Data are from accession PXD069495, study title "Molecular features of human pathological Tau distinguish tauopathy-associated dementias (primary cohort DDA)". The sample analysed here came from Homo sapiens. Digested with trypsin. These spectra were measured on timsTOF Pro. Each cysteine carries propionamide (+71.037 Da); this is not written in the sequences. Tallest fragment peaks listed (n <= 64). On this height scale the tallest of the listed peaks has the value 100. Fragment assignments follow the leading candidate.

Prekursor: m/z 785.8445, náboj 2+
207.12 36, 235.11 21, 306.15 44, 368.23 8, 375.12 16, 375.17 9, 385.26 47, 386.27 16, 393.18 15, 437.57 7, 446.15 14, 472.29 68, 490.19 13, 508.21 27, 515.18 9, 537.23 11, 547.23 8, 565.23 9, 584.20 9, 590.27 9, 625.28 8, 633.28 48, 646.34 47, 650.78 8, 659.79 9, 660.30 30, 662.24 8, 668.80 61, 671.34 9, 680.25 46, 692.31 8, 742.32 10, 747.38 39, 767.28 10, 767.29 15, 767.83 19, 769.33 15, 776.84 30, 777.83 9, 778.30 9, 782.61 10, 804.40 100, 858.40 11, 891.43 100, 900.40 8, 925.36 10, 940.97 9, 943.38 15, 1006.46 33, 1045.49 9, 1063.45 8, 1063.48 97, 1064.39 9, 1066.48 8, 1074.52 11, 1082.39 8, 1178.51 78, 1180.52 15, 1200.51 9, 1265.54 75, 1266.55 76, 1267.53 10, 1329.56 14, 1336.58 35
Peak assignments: y3 = 385.26, y4 = 472.29, y5 = 646.34, y6 = 747.38, y7 = 804.40, y8 = 891.43, y9 = 1006.46, y10 = 1063.48, y11 = 1178.51, y12 = 1265.54, y12++ = 633.28, y13 = 1336.58, y13++ = 668.80, y14++ = 742.32, b3 = 306.15, b4 = 393.18, b5 = 508.21, b6 = 565.23, b7 = 680.25, b8 = 767.28, b10 = 925.36, y3-NH3 = 368.23, y13-H2O++ = 659.79, b4-H2O = 375.17, b5-H2O = 490.19, b7-H2O = 662.24, a2 = 207.12, precursor-H2O++ = 776.84, internal-SDGD = 375.12, y12 iso1 = 1266.55
Proposed peptides: {"SFASDGDSGTCSPLR": "99%"}
PTMs: only the fixed ones; Elemental formula: C63H99N19O26S; Share of listed intensity explained: 76%; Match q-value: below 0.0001; Protein match: Alpha-adducin (ADD1, P35611); Protein positions: 420-434; Taxon: Homo sapiens; Specificity: one end was not made by the enzyme; Stretches of unproven order: P13-R15